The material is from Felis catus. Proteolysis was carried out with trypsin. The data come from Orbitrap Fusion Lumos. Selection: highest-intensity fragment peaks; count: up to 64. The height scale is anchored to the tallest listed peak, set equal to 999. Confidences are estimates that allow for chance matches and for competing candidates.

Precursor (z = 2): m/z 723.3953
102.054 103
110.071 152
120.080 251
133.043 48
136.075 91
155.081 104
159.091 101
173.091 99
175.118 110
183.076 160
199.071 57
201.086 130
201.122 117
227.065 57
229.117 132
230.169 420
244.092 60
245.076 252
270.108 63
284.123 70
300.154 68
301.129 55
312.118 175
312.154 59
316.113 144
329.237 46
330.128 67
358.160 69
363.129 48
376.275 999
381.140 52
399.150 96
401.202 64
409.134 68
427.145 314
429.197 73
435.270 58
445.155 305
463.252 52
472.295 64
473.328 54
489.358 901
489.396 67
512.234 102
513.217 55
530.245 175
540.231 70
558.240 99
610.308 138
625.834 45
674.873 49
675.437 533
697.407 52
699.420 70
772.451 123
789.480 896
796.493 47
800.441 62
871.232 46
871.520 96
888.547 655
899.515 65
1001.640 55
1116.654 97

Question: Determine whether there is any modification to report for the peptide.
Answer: Yes, report a TMT 6/10/11-plex tag on K10.

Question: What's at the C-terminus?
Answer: K (lysine).

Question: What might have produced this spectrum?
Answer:
* EAEDIVNWLK(+229.16), probability 0.99

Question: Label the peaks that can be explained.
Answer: y1 376.275, y2 489.358, y3 675.437, y4 789.480, y5 888.547, y6 1001.640, y7 1116.654, b2 201.086, b3 330.128, b4 445.155, b5 558.240, y4-NH3 772.451, y5-NH3 871.520, b2-H2O 183.076, b3-H2O 312.118, b4-H2O 427.145, b5-H2O 540.231, a1 102.054, a2 173.091, a5 530.245, int(DI-CO) 201.122, int(ED-H2O) 227.065, int(DI) 229.117, int(ED) 245.076, int(NW) 301.129, int(AED) 316.113, int(EDI) 358.160, int(AEDI) 429.197, Imm-W 159.091, cleaved tag 230.169

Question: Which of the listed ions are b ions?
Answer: b2, b3, b4 and b5.

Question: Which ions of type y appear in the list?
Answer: y1, y2, y3, y4, y5, y6 and y7.